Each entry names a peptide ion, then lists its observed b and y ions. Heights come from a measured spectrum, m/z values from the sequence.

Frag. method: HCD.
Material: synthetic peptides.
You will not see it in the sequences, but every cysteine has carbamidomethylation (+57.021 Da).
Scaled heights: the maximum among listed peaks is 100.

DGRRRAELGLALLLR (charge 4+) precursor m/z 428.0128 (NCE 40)
175.119: 80 = y1 | 201.147: 2 = y3^2+ | 257.689: 2 = y4^2+ |
281.151: 17 = b7^3+ | 288.203: 63 = y2 | 318.846: 2 = b8^3+ |
321.183: 2 = b5^2+ | 329.157: 2 = b3 | 337.853: 16 = b9^3+ |
356.702: 2 = b6^2+ | 375.548: 2 = b10^3+ | 399.227: 2 = b11^3+ |
401.287: 100 = y3 | 421.223: 6 = b7^2+ | 477.765: 3 = b8^2+ |
485.258: 6 = b4 | 506.276: 41 = b9^2+ | 514.371: 39 = y4 |
562.818: 11 = b10^2+ | 585.408: 17 = y5 | 598.336: 6 = b11^2+

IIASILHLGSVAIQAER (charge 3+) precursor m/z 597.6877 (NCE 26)
227.175: 17 = b2 | 298.213: 2 = b3 | 375.199: 2 = y3 |
385.245: 1 = b4 | 503.257: 5 = y4 | 522.296: 3 = y10^2+ |
588.361: 1 = b12^2+ | 590.825: 6 = y11^2+ | 616.341: 5 = y5 |
647.367: 5 = y12^2+ | 687.378: 6 = y6 | 703.909: 2 = y13^2+ |
747.425: 11 = y14^2+ | 782.944: 100 = y15^2+ | 839.486: 14 = y16^2+ |
873.479: 1 = y8 | 930.500: 10 = y9 | 1005.609: 1 = b10 |
1043.584: 5 = y10 | 1175.715: 2 = b12 | 1180.643: 2 = y11

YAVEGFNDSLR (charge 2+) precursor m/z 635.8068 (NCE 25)
175.119: 4 = y1 | 235.108: 100 = b2 | 288.203: 2 = y2 |
334.176: 30 = b3 | 375.235: 7 = y3 | 463.219: 15 = b4 |
469.222: 5 = y8^2+ | 490.262: 5 = y4 | 518.757: 38 = y9^2+ |
520.240: 2 = b5 | 554.275: 3 = y10^2+ | 604.305: 17 = y5 |
667.309: 2 = b6 | 751.373: 14 = y6 | 808.395: 82 = y7 |
937.437: 70 = y8 | 1036.506: 37 = y9 | 1107.543: 9 = y10

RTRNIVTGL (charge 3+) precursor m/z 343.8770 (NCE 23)
132.102: 12 = y1 | 189.123: 7 = y2 | 264.654: 3 = b4^2+ |
321.196: 6 = b5^2+ | 370.730: 8 = b6^2+ | 414.257: 1 = b3 |
421.254: 19 = b7^2+ | 449.764: 100 = b8^2+

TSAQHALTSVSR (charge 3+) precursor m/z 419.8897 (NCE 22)
175.119: 2 = y1 | 189.087: 24 = b2 | 224.629: 2 = y4^2+ |
262.151: 7 = y2 | 263.124: 3 = b5^2+ | 275.153: 5 = y5^2+ |
298.643: 7 = b6^2+ | 355.185: 5 = b7^2+ | 361.219: 7 = y3 |
405.709: 4 = b8^2+ | 435.743: 23 = y8^2+ | 448.251: 23 = y4 |
499.773: 7 = y9^2+ | 525.242: 3 = b5 | 535.291: 99 = y10^2+ |
549.299: 38 = y5 | 578.807: 100 = y11^2+ | 596.279: 6 = b6 |
662.383: 17 = y6 | 709.363: 5 = b7 | 733.420: 11 = y7 |
870.479: 6 = y8